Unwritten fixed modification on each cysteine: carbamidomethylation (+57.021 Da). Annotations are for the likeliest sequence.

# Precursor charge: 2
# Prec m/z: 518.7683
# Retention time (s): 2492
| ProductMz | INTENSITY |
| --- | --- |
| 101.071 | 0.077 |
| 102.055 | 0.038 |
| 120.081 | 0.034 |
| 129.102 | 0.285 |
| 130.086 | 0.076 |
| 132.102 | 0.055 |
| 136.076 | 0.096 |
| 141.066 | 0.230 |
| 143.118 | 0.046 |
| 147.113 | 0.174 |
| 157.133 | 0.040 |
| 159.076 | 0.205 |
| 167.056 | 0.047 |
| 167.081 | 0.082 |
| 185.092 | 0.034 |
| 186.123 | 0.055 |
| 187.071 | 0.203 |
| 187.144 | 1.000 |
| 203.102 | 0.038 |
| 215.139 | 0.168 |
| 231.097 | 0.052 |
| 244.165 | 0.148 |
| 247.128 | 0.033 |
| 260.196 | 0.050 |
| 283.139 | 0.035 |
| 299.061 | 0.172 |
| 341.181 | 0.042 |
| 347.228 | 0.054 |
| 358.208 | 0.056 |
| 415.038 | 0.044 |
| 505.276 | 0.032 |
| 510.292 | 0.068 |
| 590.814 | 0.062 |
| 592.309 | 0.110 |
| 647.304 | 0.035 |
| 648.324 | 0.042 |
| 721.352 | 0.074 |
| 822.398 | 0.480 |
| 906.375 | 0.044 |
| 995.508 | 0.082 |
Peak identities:
ion	m/z
y1	147.113
y2	244.165
y3	358.208
y4	505.276
y5	592.309
y6	721.352
y7	822.398
b2	215.139
y1-H2O	129.102
y1-NH3	130.086
y3-NH3	341.181
a2	187.144
TE-CO internal	203.102
TE internal	231.097
immonium E	102.055
immonium F	120.081
Best match: TITESFNPK
Chance of being right: 0.99
Other possibilities: nothing close
Monoisotopic mass: 1035.5237 Da | Precursor error: -1.6 ppm | Bonds covered: 7 of 8 | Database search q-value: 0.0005 | Measured neutral mass: 1035.522 Da | Order not fixed by the main ion series: T1-I2

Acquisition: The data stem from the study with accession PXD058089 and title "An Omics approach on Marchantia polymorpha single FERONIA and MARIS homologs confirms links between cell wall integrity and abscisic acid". The sample was taken from Marchantia polymorpha. Conditions of this sample: run type: fraction series; material: thallus with rhizoids; pooled conditions: Tak-1, Tak-2, Mpfer-1, Mpmri-1; extract: strong cation exchange fractionation; fraction: SCX fraction 5. Proteins were cut into peptides with trypsin. The peptide ions were fragmented by HCD; the mass spectrometer was Q Exactive Plus.